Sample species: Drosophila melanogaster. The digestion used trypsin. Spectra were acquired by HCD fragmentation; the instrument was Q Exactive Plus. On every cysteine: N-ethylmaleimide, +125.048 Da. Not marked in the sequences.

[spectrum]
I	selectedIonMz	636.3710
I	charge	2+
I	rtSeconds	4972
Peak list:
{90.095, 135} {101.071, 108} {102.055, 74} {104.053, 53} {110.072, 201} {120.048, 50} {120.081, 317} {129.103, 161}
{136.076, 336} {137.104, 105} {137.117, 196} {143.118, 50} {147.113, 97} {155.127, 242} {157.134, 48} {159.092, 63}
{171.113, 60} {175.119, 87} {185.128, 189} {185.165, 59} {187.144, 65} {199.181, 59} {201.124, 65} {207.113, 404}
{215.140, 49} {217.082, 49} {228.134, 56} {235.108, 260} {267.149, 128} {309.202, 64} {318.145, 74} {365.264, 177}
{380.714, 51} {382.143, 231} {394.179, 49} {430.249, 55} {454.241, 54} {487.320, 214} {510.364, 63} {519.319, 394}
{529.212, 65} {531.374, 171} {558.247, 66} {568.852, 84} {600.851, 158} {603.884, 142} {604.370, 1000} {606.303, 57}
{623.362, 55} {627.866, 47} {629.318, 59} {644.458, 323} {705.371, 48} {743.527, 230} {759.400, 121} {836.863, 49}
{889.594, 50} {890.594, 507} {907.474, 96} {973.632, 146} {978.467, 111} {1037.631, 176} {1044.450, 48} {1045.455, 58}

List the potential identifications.
1. AYM[Oxidation]FVLR[Label:13C(6)15N(4)]PIK[Label:13C(6)15N(2)] (almost certain, 99%)

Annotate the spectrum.
104.053: imm. M
120.081: imm. F
136.076: imm. Y
137.117: y1-H2O
155.127: y1
207.113: a2
235.108: b2
318.145: b3-CH4SO
365.264: y3
382.143: b3
394.179: int. M[Oxidation]FV
454.241: b7²⁺
487.320: y8-CH4SO²⁺
519.319: y8²⁺
529.212: b4
531.374: y4
568.852: y9-CH4SO²⁺
600.851: y9²⁺
604.370: parent-CH4SO²⁺
644.458: y5
743.527: y6
890.594: y7
907.474: b7
973.632: y8-CH4SO
1037.631: y8